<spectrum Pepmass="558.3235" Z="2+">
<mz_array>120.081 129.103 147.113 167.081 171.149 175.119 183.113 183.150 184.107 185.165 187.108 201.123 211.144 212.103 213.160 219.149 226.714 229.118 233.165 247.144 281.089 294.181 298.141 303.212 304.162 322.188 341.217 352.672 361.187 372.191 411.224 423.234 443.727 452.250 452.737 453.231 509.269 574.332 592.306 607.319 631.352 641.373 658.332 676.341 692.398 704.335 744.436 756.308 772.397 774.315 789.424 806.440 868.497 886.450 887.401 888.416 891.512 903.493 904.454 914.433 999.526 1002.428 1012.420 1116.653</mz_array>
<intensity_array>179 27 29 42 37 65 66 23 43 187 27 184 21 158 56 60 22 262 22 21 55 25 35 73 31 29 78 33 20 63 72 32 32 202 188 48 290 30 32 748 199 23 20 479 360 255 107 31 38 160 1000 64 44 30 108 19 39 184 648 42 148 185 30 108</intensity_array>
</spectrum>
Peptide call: VIPNPTTVFK 90%
Formula: C53H86N12O14
Error: -5.6 ppm
Intensity explained: 16%
Backbone bonds with an ion: 5 of 9
Protein: TGF-beta-activated kinase 1 and MAP3K7-binding protein 3 (TAB3, Q8N5C8)
Species: Homo sapiens
Neutral mass: 1114.632 Da
Residues whose order the peaks leave open: V1-I2, P5-V8
Matched peaks: 692.398 -> y6+, 452.250 -> y8++, 185.165 -> a2+, 903.493 -> y8+, 120.081 -> imm F, 806.440 -> y7+, 213.160 -> b2+, 147.113 -> y1+, 129.103 -> y1-H2O+, 294.181 -> y2+

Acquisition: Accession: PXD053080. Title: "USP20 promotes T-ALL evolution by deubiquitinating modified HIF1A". Species of origin: Homo sapiens. The sample: material: cell lysate immunoprecipitate; genotype: USP20-Flag overexpression; treatment: anti-Flag (USP20-Flag) pull-down. Proteins were proteolysed with trypsin. Recorded on Orbitrap Exploris 480. Fragment m/z values are singly charged equivalents where a charge could be assigned, and as recorded otherwise.